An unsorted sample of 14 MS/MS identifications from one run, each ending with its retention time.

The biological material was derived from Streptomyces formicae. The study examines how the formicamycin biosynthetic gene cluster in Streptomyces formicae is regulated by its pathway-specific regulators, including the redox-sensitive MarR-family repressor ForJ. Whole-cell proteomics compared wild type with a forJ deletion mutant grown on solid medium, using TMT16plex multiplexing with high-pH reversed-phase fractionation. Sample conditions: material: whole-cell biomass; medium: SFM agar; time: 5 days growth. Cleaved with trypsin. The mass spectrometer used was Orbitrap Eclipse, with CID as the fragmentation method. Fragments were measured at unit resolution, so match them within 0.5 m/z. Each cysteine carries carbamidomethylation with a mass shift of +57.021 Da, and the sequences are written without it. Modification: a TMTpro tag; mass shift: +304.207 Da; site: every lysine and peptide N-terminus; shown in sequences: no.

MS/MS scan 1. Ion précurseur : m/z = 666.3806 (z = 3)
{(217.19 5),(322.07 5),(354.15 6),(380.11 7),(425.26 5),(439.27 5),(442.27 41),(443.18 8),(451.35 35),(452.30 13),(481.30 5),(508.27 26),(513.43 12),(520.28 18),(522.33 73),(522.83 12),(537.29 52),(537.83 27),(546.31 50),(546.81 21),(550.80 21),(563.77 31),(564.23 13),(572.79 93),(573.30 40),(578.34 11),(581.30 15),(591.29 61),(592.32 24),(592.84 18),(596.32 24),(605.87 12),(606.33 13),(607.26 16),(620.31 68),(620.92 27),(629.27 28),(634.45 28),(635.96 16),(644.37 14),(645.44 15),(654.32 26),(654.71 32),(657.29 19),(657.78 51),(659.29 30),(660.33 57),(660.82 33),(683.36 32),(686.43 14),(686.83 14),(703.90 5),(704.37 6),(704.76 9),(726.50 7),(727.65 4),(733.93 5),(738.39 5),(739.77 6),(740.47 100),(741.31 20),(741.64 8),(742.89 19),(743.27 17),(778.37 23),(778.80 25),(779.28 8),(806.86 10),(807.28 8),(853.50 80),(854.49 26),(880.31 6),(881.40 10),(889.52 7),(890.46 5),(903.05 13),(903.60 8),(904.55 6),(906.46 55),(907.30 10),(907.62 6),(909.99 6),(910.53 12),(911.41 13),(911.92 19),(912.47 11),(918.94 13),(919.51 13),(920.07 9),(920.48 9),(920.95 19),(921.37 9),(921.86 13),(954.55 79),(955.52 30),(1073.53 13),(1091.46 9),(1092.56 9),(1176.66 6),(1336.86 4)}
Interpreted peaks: 425.26 [y4-NH3+] | 442.27 [y4+] | 443.18 [y4+ isotope] | 513.43 [y5+ or b8-H2O++] | 520.28 [b3+] | 522.33 [b8++] | 546.31 [y11++] | 563.77 [b9-H2O++] | 572.79 [b9++] | 591.29 [b4+] | 592.32 [b4+ isotope] | 620.31 [y12++ or b10-H2O++] | 629.27 [b10++] | 644.37 [b5-H2O+] | 657.78 [b11++] | 660.33 [p-H2O+++] | 683.36 [y7+] | 686.83 [b12++] | 704.37 [y14++] | 733.93 [b13-H2O++] | 740.47 [y8+] | 741.31 [y8+ isotope] | 742.89 [b13++] | 778.37 [b14++] | 806.86 [b15++] | 853.50 [y9+] | 854.49 [y9+ isotope] | 903.05 [b17-H2O++] | 906.46 [b7+] | 907.30 [b7+ isotope] | 911.92 [b17++] | 954.55 [y10+] | 955.52 [y10+ isotope] | 1091.46 [y11+]
Assignment: GGTAAPFHTIGGLAGPLR
P(correct): 0.99
Could also be: none in contention
RT (min): 72.6

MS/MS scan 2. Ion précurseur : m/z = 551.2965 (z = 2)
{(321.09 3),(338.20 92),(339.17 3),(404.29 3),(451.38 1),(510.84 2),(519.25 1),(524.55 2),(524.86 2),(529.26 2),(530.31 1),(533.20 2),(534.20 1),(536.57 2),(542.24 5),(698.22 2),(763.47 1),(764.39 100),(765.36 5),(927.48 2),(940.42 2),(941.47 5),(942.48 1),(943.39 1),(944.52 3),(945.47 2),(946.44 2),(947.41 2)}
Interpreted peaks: 321.09 [y2-NH3+] | 338.20 [y2+] | 404.29 [b1+] | 542.24 [p-H2O++] | 764.39 [b5+] | 765.36 [b5+ isotope] | 927.48 [b6+]
Assignment: VSGTDYR
P(correct): 0.90
Could also be: none in contention
RT (min): 40.0

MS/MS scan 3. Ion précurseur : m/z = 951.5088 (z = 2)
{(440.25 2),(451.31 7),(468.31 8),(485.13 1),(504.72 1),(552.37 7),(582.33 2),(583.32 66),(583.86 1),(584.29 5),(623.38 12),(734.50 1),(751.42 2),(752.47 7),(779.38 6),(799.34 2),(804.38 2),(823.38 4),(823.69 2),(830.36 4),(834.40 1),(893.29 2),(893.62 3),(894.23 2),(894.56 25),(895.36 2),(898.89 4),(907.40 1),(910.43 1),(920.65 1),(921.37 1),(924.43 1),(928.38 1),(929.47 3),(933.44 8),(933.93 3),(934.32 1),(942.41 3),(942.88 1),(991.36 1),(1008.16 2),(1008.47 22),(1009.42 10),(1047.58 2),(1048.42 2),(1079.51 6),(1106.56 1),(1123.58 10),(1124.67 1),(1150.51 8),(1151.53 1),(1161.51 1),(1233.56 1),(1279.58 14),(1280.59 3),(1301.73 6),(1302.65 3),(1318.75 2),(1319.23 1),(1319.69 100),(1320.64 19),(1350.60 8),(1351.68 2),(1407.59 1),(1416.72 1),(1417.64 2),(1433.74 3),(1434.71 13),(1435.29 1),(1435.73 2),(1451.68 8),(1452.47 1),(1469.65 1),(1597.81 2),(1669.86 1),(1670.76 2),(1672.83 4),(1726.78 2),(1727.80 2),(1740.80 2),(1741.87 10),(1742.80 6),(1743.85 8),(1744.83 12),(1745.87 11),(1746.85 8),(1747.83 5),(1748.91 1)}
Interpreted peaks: 451.31 [y1+] | 468.31 [b1+] | 552.37 [y2+] | 583.32 [b2+] | 623.38 [y3+] | 752.47 [y4+] | 779.38 [b4+] | 823.38 [y5+] | 893.62 [b5+] | 894.56 [y6+] | 942.41 [p-H2O++] | 1008.47 [b6+] | 1009.42 [b6+ isotope] | 1079.51 [b7+] | 1123.58 [y8+] | 1124.67 [y8+ isotope] | 1150.51 [b8+] | 1151.53 [b8+ isotope] | 1279.58 [b9+] | 1280.59 [b9+ isotope] | 1301.73 [y10-H2O+] | 1319.69 [y10+] | 1320.64 [y10+ isotope] | 1350.60 [b10+] | 1351.68 [b10+ isotope] | 1433.74 [b11-H2O+] | 1434.71 [y11+] | 1451.68 [b11+]
Assignment: YDPVNDAAEATK
P(correct): 0.99
Could also be: none in contention
RT (min): 58.8

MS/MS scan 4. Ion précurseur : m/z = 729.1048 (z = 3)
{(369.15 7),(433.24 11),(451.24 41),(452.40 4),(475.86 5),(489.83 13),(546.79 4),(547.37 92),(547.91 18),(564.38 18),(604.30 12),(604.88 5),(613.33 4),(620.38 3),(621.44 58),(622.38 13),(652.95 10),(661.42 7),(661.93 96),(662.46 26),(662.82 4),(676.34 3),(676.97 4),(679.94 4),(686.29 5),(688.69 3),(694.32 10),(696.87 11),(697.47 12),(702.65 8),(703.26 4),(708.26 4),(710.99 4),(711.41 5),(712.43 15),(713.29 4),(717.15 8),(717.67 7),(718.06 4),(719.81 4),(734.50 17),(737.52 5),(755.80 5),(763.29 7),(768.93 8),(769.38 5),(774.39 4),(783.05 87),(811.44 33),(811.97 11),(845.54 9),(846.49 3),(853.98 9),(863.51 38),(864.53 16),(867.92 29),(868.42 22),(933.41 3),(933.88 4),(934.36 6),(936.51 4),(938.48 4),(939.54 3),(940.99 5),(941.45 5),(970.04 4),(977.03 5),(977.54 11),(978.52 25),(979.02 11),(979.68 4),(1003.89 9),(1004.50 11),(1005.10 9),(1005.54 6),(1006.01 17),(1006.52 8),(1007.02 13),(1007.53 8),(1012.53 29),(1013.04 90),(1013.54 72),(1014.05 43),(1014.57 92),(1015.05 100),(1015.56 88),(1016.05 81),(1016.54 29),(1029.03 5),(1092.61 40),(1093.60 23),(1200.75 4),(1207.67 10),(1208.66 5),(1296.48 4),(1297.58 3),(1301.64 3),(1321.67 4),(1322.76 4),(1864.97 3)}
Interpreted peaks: 433.24 [y1-H2O+ or b2++] | 451.24 [y1+] | 452.40 [y1+ isotope] | 489.83 [y6++ or b3++] | 546.79 [y7++] | 564.38 [y2+] | 604.30 [y8++ or b5++] | 621.44 [y3+] | 622.38 [y3+ isotope] | 652.95 [b6-H2O++] | 661.93 [b6++] | 734.50 [y4+] | 737.52 [b1+] | 783.05 [b8++] | 811.44 [b9++] | 845.54 [y5-H2O+] | 863.51 [y5+] | 864.53 [y5+ isotope] | 867.92 [b10++] | 978.52 [y6+ or b3+] | 1092.61 [y7+] | 1207.67 [b5+ or y8+] | 1322.76 [b6+]
Assignment: KQLDNDELGLK
P(correct): 0.99
Could also be: none in contention
RT (min): 64.4

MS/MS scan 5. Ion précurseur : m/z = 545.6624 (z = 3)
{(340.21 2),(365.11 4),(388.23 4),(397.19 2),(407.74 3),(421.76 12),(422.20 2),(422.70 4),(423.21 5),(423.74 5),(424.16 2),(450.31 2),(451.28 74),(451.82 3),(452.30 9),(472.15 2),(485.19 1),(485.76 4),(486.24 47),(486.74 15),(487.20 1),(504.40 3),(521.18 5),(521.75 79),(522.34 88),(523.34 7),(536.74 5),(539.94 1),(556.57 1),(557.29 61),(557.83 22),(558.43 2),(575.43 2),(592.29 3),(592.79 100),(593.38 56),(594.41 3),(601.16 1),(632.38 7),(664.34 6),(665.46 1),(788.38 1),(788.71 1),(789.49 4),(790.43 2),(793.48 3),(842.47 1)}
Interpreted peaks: 421.76 [b6++] | 451.28 [y1+] | 486.24 [b7++] | 504.40 [y2-H2O+] | 521.75 [b8++] | 522.34 [y2+] | 523.34 [y2+ isotope] | 557.29 [b9++] | 575.43 [y3-H2O+] | 592.79 [b10++] | 593.38 [y3+] | 594.41 [y3+ isotope] | 632.38 [b4+] | 664.34 [y4+] | 665.46 [y4+ isotope] | 793.48 [y5+] | 842.47 [b6+]
Assignment: AAANPLEAAAK
P(correct): 0.99
Could also be: none in contention
RT (min): 63.5

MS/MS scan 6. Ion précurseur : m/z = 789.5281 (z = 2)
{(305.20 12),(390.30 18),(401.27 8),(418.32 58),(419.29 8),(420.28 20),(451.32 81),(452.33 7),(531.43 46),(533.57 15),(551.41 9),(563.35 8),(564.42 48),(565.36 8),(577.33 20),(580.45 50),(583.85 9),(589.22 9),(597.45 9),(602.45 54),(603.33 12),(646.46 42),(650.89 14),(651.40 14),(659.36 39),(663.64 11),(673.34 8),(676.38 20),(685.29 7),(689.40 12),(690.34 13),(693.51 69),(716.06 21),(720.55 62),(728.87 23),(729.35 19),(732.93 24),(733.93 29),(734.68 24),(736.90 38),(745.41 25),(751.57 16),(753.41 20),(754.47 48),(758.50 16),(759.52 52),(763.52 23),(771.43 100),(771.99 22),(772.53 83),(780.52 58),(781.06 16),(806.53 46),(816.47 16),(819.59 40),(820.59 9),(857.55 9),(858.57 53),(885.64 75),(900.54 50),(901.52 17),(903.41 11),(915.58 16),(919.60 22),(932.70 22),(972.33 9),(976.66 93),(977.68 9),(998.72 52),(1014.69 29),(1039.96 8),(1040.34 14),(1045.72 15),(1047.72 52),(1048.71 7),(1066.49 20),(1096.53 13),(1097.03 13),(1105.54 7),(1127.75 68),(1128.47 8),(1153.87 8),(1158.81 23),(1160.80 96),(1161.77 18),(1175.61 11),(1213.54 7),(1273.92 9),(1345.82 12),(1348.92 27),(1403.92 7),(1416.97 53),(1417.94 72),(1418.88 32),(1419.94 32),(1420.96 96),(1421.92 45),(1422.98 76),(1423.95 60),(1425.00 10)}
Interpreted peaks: 420.28 [b1+] | 451.32 [y1+] | 452.33 [y1+ isotope] | 564.42 [y2+] | 565.36 [y2+ isotope] | 646.46 [b3+] | 720.55 [y4+] | 759.52 [b4+] | 780.52 [p-H2O++] | 819.59 [y5+] | 820.59 [y5+ isotope] | 858.57 [b5+] | 915.58 [b6+] | 932.70 [y6+] | 1014.69 [b7+] | 1045.72 [y7+] | 1127.75 [b8+] | 1158.81 [y8+]
Assignment: DLLIVGVLK
P(correct): 0.99
Could also be: none in contention
RT (min): 98.6

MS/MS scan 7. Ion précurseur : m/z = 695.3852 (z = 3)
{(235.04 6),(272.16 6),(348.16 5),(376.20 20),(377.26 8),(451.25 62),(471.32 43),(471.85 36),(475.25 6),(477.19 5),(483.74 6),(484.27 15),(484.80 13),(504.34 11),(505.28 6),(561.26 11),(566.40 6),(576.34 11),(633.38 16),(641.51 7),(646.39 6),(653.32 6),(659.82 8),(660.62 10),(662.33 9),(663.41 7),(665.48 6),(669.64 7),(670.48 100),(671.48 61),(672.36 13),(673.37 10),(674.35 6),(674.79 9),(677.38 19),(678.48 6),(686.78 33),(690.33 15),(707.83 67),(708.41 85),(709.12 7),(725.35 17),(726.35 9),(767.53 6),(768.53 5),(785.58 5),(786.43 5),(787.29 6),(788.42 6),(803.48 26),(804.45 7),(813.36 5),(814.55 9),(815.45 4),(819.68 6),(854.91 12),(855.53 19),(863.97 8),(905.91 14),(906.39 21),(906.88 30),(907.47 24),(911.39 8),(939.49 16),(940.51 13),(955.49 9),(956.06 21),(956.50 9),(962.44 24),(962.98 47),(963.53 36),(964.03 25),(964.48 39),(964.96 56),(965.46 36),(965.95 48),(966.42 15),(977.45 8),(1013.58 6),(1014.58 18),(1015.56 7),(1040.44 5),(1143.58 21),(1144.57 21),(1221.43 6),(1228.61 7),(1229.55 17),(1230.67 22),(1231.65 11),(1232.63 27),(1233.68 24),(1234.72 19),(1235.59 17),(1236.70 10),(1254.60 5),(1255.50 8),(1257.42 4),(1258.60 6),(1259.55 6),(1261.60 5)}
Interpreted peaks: 376.20 [b1+] | 471.32 [y8++] | 504.34 [b2+] | 561.26 [b3+] | 670.48 [y6+] | 690.33 [b4+] | 707.83 [b10++] | 767.53 [y7-H2O+] | 786.43 [b5-NH3+] | 803.48 [b5+] | 804.45 [b5+ isotope] | 955.49 [b15++] | 1143.58 [b8+]
Assignment: AQGELPQDRDPLTLAR
P(correct): 0.99
Could also be: none in contention
RT (min): 62.6

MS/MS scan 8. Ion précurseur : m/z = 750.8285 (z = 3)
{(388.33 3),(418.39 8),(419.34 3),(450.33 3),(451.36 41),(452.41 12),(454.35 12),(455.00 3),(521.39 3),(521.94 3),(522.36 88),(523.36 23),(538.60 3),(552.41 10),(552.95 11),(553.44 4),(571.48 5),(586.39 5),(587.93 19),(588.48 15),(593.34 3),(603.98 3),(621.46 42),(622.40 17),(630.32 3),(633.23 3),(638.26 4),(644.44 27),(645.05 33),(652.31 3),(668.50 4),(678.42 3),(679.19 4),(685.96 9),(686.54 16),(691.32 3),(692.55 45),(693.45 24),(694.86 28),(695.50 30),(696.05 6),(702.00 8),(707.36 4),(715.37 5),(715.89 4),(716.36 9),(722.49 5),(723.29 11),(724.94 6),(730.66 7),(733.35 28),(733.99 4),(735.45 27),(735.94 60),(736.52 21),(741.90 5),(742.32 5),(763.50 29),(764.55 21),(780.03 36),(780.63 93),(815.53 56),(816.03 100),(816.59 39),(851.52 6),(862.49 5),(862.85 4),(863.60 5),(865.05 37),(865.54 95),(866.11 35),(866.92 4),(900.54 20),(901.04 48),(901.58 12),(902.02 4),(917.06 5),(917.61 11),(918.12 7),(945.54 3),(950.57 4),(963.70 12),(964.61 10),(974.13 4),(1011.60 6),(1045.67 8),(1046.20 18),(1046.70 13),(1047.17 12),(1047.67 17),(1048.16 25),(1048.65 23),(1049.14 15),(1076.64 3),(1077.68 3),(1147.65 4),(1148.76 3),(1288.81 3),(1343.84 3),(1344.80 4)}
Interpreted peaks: 418.39 [b1+] | 419.34 [b1+ isotope] | 451.36 [y1+] | 452.41 [y1+ isotope] | 454.35 [b3++] | 522.36 [y2+] | 523.36 [y2+ isotope] | 552.41 [b5++] | 587.93 [b6++] | 621.46 [y3+] | 622.40 [y3+ isotope] | 644.44 [b7++] | 685.96 [b8-H2O++] | 692.55 [y4+] | 693.45 [y4+ isotope] | 694.86 [b8++] | 763.50 [y5+] | 780.03 [b10++] | 816.03 [b11++] | 865.54 [b12++] | 901.04 [b13++] | 917.06 [y13++] | 963.70 [y7+] | 964.61 [y7+ isotope] | 1076.64 [y8+] | 1343.84 [y11+]
Assignment: IGKPVAITVAAVAK
P(correct): 0.99
Could also be: none in contention
RT (min): 82.2

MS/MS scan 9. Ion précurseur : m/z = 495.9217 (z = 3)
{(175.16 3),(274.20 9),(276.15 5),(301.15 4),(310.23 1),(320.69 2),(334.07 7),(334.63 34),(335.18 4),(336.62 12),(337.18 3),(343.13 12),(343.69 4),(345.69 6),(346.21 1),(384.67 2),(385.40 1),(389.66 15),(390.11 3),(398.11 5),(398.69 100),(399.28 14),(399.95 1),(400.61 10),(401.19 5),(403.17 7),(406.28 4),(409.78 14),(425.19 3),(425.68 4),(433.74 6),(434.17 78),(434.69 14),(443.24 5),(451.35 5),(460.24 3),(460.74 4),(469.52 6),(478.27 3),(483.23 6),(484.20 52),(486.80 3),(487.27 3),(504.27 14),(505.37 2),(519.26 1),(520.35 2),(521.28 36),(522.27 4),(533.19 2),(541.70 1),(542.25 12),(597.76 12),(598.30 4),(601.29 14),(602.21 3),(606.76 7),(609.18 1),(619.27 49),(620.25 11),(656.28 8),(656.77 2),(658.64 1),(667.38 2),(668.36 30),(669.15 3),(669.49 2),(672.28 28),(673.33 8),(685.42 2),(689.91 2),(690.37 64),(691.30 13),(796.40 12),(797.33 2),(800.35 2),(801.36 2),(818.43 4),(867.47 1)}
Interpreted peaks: 175.16 [y1+] | 274.20 [y2+] | 336.62 [y6-H2O++] | 345.69 [y6++] | 398.69 [b4++] | 403.17 [y3+] | 406.28 [b1+] | 409.78 [y7++] | 434.17 [b5++] | 487.27 [y4-NH3+] | 504.27 [y4+] | 505.37 [y4+ isotope] | 521.28 [b2+] | 522.27 [b2+ isotope] | 542.25 [b7++] | 597.76 [b8-H2O++] | 601.29 [y5-H2O+] | 602.21 [y5-H2O+ isotope] | 606.76 [b8++] | 619.27 [y5+] | 620.25 [y5+ isotope] | 656.28 [b9++] | 668.36 [b3+] | 672.28 [y6-H2O+] | 690.37 [y6+] | 691.30 [y6+ isotope] | 796.40 [b4+] | 797.33 [b4+ isotope] | 818.43 [y7+] | 867.47 [b5+]
Assignment: TDFQADTEVR
P(correct): 0.99
Could also be: none in contention
RT (min): 50.8

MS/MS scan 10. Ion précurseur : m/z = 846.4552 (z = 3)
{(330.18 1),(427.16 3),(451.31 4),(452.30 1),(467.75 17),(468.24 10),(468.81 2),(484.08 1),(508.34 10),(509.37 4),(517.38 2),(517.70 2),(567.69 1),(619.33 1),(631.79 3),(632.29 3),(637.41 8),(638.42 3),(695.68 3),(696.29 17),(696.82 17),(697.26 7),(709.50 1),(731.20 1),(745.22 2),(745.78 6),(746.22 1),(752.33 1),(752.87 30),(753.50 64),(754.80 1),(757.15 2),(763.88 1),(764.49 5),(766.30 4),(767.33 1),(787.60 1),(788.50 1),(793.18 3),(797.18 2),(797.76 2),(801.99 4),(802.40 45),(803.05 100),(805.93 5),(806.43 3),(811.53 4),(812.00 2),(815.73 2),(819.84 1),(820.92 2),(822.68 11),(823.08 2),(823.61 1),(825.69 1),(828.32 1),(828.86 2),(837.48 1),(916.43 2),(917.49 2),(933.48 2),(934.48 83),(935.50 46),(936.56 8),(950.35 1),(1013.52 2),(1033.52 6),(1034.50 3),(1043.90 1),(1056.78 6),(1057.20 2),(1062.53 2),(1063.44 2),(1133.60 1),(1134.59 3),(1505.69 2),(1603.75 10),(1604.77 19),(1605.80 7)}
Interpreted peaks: 451.31 [y1+] | 452.30 [y1+ isotope] | 467.75 [y6++] | 508.34 [y2+] | 509.37 [y2+ isotope] | 632.29 [b8++] | 637.41 [y3+] | 696.29 [b9++] | 752.87 [b10++] | 766.30 [y4+] | 767.33 [y4+ isotope] | 802.40 [b11++] | 934.48 [y6+] | 935.50 [y6+ isotope] | 1033.52 [y7+] | 1603.75 [b11+]
Assignment: WGSWQLAEELVPAEEGK
P(correct): 0.99
Could also be: none in contention
RT (min): 97.6

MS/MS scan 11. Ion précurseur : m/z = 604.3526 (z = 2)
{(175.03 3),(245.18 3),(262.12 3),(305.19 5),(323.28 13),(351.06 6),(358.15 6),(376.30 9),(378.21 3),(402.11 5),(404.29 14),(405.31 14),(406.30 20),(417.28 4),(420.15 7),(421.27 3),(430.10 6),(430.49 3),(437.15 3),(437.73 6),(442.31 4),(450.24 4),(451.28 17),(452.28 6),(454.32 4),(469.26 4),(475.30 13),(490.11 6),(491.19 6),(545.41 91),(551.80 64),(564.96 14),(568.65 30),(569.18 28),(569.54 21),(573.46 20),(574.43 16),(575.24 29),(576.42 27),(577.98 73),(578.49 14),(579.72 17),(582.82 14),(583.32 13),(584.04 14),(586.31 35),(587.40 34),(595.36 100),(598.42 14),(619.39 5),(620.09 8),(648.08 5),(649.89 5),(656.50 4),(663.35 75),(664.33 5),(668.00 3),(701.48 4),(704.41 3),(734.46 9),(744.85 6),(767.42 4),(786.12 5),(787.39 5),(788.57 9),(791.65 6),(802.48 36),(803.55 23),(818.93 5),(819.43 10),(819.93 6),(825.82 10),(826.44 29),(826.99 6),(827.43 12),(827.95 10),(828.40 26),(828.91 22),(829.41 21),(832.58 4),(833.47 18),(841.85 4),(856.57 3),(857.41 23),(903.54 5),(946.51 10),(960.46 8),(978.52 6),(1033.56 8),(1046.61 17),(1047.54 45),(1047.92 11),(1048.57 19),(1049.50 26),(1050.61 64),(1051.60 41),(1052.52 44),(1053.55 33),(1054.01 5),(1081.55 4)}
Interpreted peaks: 175.03 [y1+] | 245.18 [y2-NH3+] | 262.12 [y2+] | 378.21 [a1+] | 406.30 [b1+] | 545.41 [y5+] | 595.36 [p-H2O++] | 663.35 [b4+] | 664.33 [b4+ isotope] | 734.46 [b5+] | 802.48 [y8+] | 803.55 [y8+ isotope] | 833.47 [b6+] | 946.51 [b7+] | 1033.56 [b8+]
Assignment: TAADAVLSR
P(correct): 0.98
Could also be: none in contention
RT (min): 53.7

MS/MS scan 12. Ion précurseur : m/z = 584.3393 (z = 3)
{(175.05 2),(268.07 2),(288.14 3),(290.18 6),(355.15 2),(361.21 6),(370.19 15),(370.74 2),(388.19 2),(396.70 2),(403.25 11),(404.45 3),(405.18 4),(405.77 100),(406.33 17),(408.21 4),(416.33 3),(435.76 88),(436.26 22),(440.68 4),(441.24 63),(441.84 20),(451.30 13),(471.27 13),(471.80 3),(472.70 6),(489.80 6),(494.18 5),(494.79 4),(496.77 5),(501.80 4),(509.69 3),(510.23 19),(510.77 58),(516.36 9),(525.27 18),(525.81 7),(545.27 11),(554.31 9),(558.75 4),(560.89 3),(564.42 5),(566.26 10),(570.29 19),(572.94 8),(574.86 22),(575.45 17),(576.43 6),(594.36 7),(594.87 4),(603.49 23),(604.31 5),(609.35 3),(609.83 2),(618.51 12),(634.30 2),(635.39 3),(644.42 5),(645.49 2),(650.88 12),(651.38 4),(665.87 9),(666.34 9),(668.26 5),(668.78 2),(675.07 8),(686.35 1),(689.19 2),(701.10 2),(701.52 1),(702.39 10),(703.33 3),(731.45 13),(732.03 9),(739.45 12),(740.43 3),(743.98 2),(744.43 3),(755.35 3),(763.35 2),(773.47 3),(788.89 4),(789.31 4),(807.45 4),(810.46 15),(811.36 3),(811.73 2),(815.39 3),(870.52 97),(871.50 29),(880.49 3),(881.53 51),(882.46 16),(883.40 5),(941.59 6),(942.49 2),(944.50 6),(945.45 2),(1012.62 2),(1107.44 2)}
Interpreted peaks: 290.18 [y2+] | 370.19 [b4++] | 403.25 [y3+] | 405.77 [b5++] | 435.76 [y8++] | 441.24 [b6++] | 471.27 [y9++] | 489.80 [b7++] | 516.36 [y4+] | 525.27 [b8++] | 574.86 [b9++] | 603.49 [y5+] | 604.31 [y5+ isotope] | 618.51 [b10++] | 665.87 [b11-H2O++] | 702.39 [y6+] | 703.33 [y6+ isotope] | 731.45 [b12++] | 739.45 [b4+] | 740.43 [b4+ isotope] | 773.47 [y7+] | 810.46 [b5+] | 811.36 [b5+ isotope] | 870.52 [y8+] | 871.50 [y8+ isotope] | 881.53 [b6+] | 882.46 [b6+ isotope] | 941.59 [y9+] | 942.49 [y9+ isotope] | 1012.62 [y10+]
Assignment: LGTYAAPAVSLLDR
P(correct): 0.99
Could also be: none in contention
RT (min): 88.5

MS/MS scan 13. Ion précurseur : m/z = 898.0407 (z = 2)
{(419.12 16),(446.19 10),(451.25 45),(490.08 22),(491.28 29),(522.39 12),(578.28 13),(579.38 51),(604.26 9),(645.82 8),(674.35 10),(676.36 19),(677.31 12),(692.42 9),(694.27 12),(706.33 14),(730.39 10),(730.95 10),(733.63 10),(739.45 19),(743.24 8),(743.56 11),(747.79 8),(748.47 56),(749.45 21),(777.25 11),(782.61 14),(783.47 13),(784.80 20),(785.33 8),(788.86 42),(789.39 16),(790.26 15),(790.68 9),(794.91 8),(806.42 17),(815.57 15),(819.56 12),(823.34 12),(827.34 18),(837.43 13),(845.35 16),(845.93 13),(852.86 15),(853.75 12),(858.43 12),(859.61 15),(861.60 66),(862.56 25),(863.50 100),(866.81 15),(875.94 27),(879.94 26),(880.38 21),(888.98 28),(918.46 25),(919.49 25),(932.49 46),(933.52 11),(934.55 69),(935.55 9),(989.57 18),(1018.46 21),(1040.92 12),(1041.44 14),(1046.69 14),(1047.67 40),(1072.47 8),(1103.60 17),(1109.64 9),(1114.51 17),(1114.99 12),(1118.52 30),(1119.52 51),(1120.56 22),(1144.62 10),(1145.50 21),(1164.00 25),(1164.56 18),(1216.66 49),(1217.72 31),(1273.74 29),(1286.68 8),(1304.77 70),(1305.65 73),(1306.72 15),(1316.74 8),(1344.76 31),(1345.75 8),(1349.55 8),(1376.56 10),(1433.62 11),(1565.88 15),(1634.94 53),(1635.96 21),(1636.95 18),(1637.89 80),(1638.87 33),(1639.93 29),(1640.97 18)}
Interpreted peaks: 451.25 [y1+] | 491.28 [b1+] | 522.39 [y2+] | 578.28 [b2+] | 579.38 [y3+] | 692.42 [y4+] | 730.39 [b4-H2O+] | 748.47 [b4+] | 749.45 [y5+] | 806.42 [y6+] | 861.60 [b5+] | 862.56 [b5+ isotope] | 863.50 [y7+] | 888.98 [p-H2O++] | 932.49 [b6+] | 933.52 [b6+ isotope] | 934.55 [y8+] | 935.55 [y8+ isotope] | 989.57 [b7+] | 1046.69 [b8+] | 1047.67 [y9+] | 1103.60 [b9+] | 1216.66 [b10+] | 1217.72 [y11+] | 1273.74 [b11+] | 1304.77 [y12+] | 1316.74 [a12+] | 1344.76 [b12+] | 1345.75 [b12+ isotope]
Assignment: WSGLLAGGGIGAK
P(correct): 0.99
Could also be: none in contention
RT (min): 86.4

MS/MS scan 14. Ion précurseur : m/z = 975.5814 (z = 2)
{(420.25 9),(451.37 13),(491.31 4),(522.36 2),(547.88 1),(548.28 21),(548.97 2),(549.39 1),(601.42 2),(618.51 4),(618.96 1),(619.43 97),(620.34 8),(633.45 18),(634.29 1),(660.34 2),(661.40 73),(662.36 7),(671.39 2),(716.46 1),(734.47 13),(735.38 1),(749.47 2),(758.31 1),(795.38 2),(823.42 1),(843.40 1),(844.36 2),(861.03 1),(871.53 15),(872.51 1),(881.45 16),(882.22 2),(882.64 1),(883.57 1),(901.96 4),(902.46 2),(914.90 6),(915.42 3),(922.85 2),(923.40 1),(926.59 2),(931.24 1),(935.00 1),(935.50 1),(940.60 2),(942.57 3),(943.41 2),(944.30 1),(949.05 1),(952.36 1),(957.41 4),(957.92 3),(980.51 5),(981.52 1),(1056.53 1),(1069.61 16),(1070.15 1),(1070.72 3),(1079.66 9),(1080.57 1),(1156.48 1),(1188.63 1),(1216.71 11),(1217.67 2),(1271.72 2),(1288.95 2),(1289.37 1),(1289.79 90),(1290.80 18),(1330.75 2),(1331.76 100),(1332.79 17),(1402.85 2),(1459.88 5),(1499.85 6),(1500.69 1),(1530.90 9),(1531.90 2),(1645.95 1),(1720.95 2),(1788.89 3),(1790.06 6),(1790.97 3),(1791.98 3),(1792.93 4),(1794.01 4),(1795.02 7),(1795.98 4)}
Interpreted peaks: 420.25 [b1+] | 451.37 [y1+] | 491.31 [b2+] | 522.36 [y2+] | 548.28 [b3+] | 601.42 [y3-H2O+] | 619.43 [y3+] | 620.34 [y3+ isotope] | 633.45 [a4+] | 661.40 [b4+] | 662.36 [b4+ isotope] | 734.47 [y4+] | 735.38 [y4+ isotope] | 871.53 [b6+] | 872.51 [b6+ isotope] | 881.45 [y5+] | 942.57 [a7+] | 980.51 [y6+] | 981.52 [y6+ isotope] | 1069.61 [b8+] | 1079.66 [y7+] | 1080.57 [y7+ isotope] | 1216.71 [b9+] | 1217.67 [b9+ isotope] | 1289.79 [y9+] | 1290.80 [y9+ isotope] | 1331.76 [b10+] | 1332.79 [b10+ isotope] | 1459.88 [y11+] | 1499.85 [b12+] | 1500.69 [b12+ isotope] | 1530.90 [y12+] | 1531.90 [y12+ isotope]
Assignment: DAGIPLVVFDPAK
P(correct): 0.99
Could also be: none in contention
RT (min): 94.9